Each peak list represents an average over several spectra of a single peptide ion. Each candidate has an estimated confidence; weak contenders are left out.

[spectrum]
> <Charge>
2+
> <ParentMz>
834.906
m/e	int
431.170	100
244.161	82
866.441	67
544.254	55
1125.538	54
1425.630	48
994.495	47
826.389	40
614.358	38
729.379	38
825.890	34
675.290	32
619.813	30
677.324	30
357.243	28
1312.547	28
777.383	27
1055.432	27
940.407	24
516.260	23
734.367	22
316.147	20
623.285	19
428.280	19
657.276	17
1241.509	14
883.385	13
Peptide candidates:
1. DSLDIMQHDWALPK, confident
PTMs: none
Calculated monoisotopic mass: 1667.7977 Da
Share of listed intensity explained: 94%
Bond coverage: 11 of 13
Order taken from the database: S2-L3, P13-K14
Ion assignments:
244.161	y2
316.147	b3
357.243	y3
428.280	y4
431.170	b4
516.260	a5
544.254	b5
614.358	y5
619.813	y10(2+)
657.276	b6-H2O
675.290	b6
677.324	y11(2+)
729.379	y6
777.383	y13(2+)
825.890	precursor-H2O(2+)
826.389	precursor-NH3(2+)
866.441	y7
940.407	b8
994.495	y8
1055.432	b9
1125.538	y9
1241.509	b10
1312.547	b11
1425.630	b12

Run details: Organism(s): Zea mays. The spectra were recorded with CID fragmentation.